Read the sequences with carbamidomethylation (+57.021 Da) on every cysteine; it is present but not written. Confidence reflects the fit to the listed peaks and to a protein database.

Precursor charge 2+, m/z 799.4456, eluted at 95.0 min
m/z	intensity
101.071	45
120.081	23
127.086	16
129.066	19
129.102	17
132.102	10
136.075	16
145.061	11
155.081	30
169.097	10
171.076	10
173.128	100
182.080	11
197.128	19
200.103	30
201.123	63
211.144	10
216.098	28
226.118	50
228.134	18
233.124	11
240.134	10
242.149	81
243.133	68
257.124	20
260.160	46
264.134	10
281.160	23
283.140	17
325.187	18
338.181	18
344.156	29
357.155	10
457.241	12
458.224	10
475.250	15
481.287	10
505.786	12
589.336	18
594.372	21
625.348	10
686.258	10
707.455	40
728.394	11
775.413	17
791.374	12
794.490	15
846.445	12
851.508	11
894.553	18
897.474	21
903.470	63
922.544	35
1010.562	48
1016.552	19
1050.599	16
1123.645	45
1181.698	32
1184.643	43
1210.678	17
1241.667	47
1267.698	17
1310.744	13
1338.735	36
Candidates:
  TVTDPRNLLLSGAQL	99%
Modifications: none | Formula: C69H120N20O23 | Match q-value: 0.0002 | Protein: Sideroflexin-3 (SFXN3, Q9BWM7) | Location: 29-43 | Species: Homo sapiens
Explained peaks:
101.071	45	immonium Q
120.081	23	unknown
127.086	16	unknown
129.066	19	unknown
129.102	17	unknown
132.102	10	y1
136.075	16	unknown
145.061	11	unknown
155.081	30	unknown
169.097	10	unknown
171.076	10	unknown
173.128	100	a2
182.080	11	unknown
197.128	19	unknown
200.103	30	unknown
201.123	63	b2
211.144	10	unknown
216.098	28	int SGA
226.118	50	unknown
228.134	18	unknown
233.124	11	unknown
240.134	10	unknown
242.149	81	y2-H2O
243.133	68	y2-NH3
257.124	20	int GAQ
260.160	46	y2
264.134	10	unknown
281.160	23	unknown
283.140	17	unknown
325.187	18	unknown
338.181	18	unknown
344.156	29	int SGAQ
357.155	10	unknown
457.241	12	y5-H2O
458.224	10	y5-NH3
475.250	15	y5
481.287	10	int PRNL
505.786	12	b9 2+
589.336	18	unknown
594.372	21	int PRNLL
625.348	10	b12-H2O 2+
686.258	10	unknown
707.455	40	int PRNLLL
728.394	11	unknown
775.413	17	unknown
791.374	12	unknown
794.490	15	unknown
846.445	12	unknown
851.508	11	unknown
894.553	18	unknown
897.474	21	b8
903.470	63	unknown
922.544	35	unknown
1010.562	48	b9
1016.552	19	unknown
1050.599	16	unknown
1123.645	45	b10
1181.698	32	y11
1184.643	43	unknown
1210.678	17	b11
1241.667	47	unknown
1267.698	17	b12
1310.744	13	a13
1338.735	36	b13

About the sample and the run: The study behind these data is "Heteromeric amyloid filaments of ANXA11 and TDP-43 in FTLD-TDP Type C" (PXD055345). The sample under study is from Homo sapiens. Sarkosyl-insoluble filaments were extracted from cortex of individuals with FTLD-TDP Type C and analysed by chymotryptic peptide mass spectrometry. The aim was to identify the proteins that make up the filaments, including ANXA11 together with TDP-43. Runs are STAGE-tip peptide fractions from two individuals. Conditions of this sample: material: prefrontal cortex, sarkosyl-insoluble filament extract; clinical group: FTLD-TDP type C; extract: sarkosyl-insoluble, chymotrypsin digest; fraction: 1. Digestion protease: chymotrypsin. Recorded with HCD fragmentation (instrument: Q Exactive Plus).